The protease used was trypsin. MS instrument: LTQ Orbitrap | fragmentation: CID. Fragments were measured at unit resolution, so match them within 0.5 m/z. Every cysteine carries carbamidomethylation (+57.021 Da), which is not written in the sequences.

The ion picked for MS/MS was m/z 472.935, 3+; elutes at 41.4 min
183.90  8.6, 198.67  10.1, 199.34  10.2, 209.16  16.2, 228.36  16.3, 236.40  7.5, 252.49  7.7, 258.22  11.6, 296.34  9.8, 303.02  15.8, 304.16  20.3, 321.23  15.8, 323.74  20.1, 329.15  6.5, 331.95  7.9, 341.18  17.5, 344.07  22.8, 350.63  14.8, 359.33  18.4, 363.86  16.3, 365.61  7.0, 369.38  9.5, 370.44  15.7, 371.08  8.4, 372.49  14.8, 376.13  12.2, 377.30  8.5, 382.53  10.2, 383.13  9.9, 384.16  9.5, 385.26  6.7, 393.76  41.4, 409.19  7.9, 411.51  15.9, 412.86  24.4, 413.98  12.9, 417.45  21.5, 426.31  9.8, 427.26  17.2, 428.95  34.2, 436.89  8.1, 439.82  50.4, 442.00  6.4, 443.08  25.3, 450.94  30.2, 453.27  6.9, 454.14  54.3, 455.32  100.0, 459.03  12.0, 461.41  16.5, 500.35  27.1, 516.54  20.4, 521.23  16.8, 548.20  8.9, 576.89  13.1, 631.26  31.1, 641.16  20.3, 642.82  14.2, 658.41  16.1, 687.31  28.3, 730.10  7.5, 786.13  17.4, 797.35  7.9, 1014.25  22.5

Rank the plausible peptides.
{"TKSWALVDVLER": 0.99}

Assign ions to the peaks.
{"304.16": "y2", "209.16": "y3²⁺", "631.26": "y5", "365.61": "y6²⁺", "658.41": "y11²⁺", "252.49": "b4²⁺", "687.31": "b6", "344.07": "b6²⁺", "393.76": "b7²⁺", "450.94": "b8²⁺"}

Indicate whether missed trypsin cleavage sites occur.
1, C-terminal to K2.

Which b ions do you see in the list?
b4, b6, b7 and b8.

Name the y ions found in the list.
y2, y3, y5, y6 and y11.